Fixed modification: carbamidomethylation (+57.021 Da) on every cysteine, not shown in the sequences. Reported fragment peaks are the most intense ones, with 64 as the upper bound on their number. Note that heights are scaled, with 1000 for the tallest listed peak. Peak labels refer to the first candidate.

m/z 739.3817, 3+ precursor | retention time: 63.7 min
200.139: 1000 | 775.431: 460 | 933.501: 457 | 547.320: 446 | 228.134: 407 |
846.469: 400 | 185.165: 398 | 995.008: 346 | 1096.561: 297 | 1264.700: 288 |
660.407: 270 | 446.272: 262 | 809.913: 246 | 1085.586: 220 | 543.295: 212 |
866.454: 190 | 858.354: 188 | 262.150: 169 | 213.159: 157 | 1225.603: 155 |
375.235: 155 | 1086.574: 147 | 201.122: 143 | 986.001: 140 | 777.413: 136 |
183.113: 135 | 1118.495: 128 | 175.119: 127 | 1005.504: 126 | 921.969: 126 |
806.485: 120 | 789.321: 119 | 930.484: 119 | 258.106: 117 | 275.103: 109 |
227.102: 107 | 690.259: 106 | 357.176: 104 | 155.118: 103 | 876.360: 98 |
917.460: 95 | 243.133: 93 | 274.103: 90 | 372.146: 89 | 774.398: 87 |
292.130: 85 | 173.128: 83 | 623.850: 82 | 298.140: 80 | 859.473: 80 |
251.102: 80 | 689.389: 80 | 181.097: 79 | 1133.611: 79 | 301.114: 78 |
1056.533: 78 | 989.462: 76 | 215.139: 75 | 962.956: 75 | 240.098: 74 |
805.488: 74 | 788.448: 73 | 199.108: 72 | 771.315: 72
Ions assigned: 1005.504 (y9), 1133.611 (y10 +K), 623.850 (y11^2 +L), 774.398 (y14^2 +DAD), 809.913 (y15^2 +A), 866.454 (y16^2 +I), 930.484 (y17^2 +Q), 995.008 (y18^2 +E), 228.134 (b2 +NI), 357.176 (b3 +E), 921.969 (y17-NH3^2), 986.001 (y18-H2O^2), 200.139 (a2)
Possible sequences:
1. NIEQIADADLKDITGETLEK (90%)
Modified residues: none
Elemental formula: C94H158N24O37
Precursor mass error: +0.6 ppm
Share of listed intensity explained: 28%
Bond coverage: 8 of 19
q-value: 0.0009
Protein match: Myosin light chain kinase, smooth muscle (PSYICH_LOCUS3362, A0A9P0G9M1)
Species: Psylliodes chrysocephalus
Neutral mass: 2215.123 Da

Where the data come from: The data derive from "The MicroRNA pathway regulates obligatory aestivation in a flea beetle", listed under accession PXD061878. The specimen is from Psylliodes chrysocephalus. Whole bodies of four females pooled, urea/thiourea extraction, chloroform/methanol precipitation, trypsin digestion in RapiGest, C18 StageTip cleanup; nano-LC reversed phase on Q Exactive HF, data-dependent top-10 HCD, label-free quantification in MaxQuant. Recorded for this sample: material: whole body, adult females (pool of 4). Proteins were digested with trypsin. Fragmented using HCD.